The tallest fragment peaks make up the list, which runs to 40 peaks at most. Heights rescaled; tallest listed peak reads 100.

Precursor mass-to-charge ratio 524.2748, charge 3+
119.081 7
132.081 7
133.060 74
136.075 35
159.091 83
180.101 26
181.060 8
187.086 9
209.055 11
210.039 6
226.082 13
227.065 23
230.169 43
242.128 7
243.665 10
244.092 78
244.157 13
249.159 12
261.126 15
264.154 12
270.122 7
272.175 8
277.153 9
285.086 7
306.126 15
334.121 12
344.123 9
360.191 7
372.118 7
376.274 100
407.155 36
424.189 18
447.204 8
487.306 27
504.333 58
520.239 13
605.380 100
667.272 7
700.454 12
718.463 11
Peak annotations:
376.27  y_1
605.38  y_3
159.09  immonium W
244.09  b_2
504.33  y_2
230.17  cleaved tag
407.16  b_3
136.08  immonium Y
487.31  y_2-NH3
227.07  b_2-NH3
424.19  int(YLM(ox))
306.13  int(M(ox)W-CO)
261.13  int(LM(ox))
226.08  b_2-H2O
520.24  b_4
244.16  y_2-NH3²⁺
334.12  int(M(ox)W)
700.45  y_4-H2O
249.16  int(YL-CO)
718.46  y_4
277.15  int(YL)
447.20  int(LM(ox)W)
667.27  b_5
Candidate: DQYLM(ox)WLTQK(tmt)
Match confidence: 95%
Lower-ranked matches: DQYLMW(ox)LTQK(tmt), probability 5%
Same sequence; the site is what is uncertain.
Mods: oxidation on M5 and a TMT 6/10/11-plex tag on K10 | Molecular formula: C69[13C]4H112N15[15N]O20S | Monoisotopic mass: 1569.8064 Da | Explained intensity: 77% | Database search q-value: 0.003 | Protein: Phosphatidylinositol 3-kinase regulatory subunit alpha (Pik3r1, P26450) | Residues: 578-587 | Stretches of unproven order: D1-Q2

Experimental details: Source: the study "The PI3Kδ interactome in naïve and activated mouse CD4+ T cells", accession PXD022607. The sample under study is from Mus musculus. Conditions of this sample: material: CD4+ T cell blasts; extract: streptavidin affinity purification; mixed: p110δ-AviTag vs control pull-down, unstimulated vs TCR-stimulated. The digestion used trypsin. Instrument: Q Exactive Plus, HCD.